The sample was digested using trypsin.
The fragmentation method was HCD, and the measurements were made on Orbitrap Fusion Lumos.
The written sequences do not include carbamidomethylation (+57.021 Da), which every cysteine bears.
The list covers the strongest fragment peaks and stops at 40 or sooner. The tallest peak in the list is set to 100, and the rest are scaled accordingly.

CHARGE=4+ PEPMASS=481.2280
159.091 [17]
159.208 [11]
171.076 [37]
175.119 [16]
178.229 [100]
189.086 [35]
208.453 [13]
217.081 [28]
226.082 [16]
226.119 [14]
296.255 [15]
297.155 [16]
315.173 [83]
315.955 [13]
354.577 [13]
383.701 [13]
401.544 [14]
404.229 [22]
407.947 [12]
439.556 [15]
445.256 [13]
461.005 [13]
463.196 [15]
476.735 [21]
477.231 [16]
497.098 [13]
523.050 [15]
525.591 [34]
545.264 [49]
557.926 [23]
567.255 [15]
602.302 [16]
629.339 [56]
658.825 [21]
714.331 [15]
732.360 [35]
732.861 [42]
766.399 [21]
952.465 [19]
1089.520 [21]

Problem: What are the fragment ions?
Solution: y3 (404.229); y5 (629.339); y5++ (315.173); y6 (766.399); y6++ (383.701); y8 (952.465); y8++ (476.735); y9 (1089.520); y9++ (545.264); y10+++ (401.544); y11++ (658.825); y11+++ (439.556); y12++ (732.360); b2 (217.081); a2 (189.086); internal PQ (226.119); internal PQA (297.155); imm W (159.091); y12++ isotope (732.861)

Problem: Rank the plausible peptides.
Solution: TDNQFNLHADHPQAWK
Confidence: near certain, 99%